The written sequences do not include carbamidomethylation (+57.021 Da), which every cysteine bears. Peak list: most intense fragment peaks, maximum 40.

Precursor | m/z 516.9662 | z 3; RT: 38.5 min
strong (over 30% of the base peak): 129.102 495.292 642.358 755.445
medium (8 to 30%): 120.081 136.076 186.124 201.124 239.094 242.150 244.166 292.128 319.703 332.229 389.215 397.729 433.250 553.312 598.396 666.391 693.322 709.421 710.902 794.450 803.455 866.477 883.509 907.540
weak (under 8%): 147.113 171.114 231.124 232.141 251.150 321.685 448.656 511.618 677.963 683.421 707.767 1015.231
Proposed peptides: {"KHLSSLQLFYGKK": 0.99}
Modifications: none | Elemental formula: C73H117N19O18 | Monoisotopic mass: 1547.8824 Da | Precursor error: -3.6 ppm | Explained intensity: 76% | Cleavages seen: 8 of 12 | Taxon: Homo sapiens | Stretches of unproven order: H2-S5, G11-K12
Marked peaks: 120.081 imm. F; 129.102 y1-H2O; 136.076 imm. Y; 147.113 y1; 186.124 int GK; 201.124 int LS; 242.150 int LQ; 251.150 int HL; 321.685 y5 2+; 332.229 y3; 389.215 b7-NH3 2+; 397.729 b7 2+; 495.292 y4; 553.312 b5; 642.358 y5; 666.391 b6; 710.902 y12 2+; 755.445 y6; 794.450 b7; 866.477 y7-NH3; 883.509 y7; 907.540 b8

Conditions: Sample organism: Homo sapiens. Protein cleavage by trypsin. The experiment used HCD for fragmentation.